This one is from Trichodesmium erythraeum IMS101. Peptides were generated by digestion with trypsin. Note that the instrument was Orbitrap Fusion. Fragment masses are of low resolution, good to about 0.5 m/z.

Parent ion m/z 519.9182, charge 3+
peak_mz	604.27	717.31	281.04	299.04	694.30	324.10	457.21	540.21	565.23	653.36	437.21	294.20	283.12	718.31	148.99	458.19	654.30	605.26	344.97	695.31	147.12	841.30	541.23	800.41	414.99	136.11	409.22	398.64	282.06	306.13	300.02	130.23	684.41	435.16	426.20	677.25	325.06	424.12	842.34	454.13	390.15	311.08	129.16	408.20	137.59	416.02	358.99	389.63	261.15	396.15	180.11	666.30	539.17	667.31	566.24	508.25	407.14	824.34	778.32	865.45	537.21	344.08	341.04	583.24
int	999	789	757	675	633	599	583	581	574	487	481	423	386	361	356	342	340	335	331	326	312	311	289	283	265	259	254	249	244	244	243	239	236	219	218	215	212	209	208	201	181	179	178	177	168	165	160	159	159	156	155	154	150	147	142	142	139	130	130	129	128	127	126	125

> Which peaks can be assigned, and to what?
ion	m/z
y1 +K	147.12
y2 +F	294.20
y3 +Y	457.21
y4 +M[+15.9949]	604.27
y5 +L	717.31
b3 +GEH	324.10
b4 +L	437.21
b5 +Q	565.23
b5^2+	283.12
b6 +E	694.30
b7 +F	841.30
b3-H2O	306.13
a4	409.22
a5	537.21
imm(Y)	136.11
b5 isotope	566.24
y4 isotope	605.26
b6 isotope	695.31
y5 isotope	718.31
b7 isotope	842.34

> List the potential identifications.
#1 GEHLQEFLM[+15.9949]YFK	very high

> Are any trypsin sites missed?
There are none.

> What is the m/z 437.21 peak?
Assignment for m/z 437.21: b4, i.e. the first 4 residues (GEHL), charge 1+.

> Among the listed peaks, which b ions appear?
b3, b4, b5, b6 and b7.

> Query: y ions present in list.
y1, y2, y3, y4 and y5.